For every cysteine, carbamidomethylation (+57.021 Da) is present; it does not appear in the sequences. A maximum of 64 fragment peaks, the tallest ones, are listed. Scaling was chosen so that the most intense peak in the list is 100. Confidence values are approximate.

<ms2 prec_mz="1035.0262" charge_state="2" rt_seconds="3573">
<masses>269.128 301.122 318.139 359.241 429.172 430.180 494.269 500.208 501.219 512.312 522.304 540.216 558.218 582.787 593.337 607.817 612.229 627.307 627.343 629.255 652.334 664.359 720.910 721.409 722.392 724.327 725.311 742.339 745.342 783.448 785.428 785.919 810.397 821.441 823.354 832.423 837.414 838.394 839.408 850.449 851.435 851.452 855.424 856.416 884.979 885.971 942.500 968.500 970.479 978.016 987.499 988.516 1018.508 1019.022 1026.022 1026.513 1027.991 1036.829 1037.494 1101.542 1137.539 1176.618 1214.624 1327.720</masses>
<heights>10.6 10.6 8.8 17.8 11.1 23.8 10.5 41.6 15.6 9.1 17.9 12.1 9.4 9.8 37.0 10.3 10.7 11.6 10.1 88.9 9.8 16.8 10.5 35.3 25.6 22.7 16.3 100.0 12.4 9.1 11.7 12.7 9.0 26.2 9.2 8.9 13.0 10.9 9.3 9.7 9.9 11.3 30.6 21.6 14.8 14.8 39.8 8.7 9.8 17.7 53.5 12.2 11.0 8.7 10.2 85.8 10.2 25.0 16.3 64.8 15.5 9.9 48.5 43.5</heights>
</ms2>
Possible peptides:
* DANQAEILLNHQEAYLAR (99%)
Modifications: none; Molecular formula: C89H141N27O30; Calculated monoisotopic mass: 2068.0338 Da; Cleavages seen: 13 of 17; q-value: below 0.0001; Stretches of unproven order: D1-N3, L16-R18
Matched peaks:
b7: 742.339
b6: 629.255
precursor-NH3++: 1026.513
y9: 1101.542
y8: 987.499
y10: 1214.624
y11: 1327.720
b5: 500.208
y5: 593.337
b8: 855.424
y6: 722.392
b7-H2O: 724.327
y4: 522.304
y3: 359.241
y11++: 664.359
b7-NH3: 725.311
y15++: 884.979
b8-H2O: 837.414
y13++: 785.428
b4: 429.172
b8-NH3: 838.394
b6-NH3: 612.229
y12++: 720.910
y10++: 607.817
precursor-H2O++: 1026.022
y8-NH3: 970.479
y7: 850.449
y7-H2O: 832.423
b9: 968.500

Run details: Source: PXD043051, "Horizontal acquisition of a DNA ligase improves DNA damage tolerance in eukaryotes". organism=Adineta vaga. Sample conditions: material: whole animal soluble protein extract. Digestion protease: trypsin. The spectra were recorded on timsTOF Pro.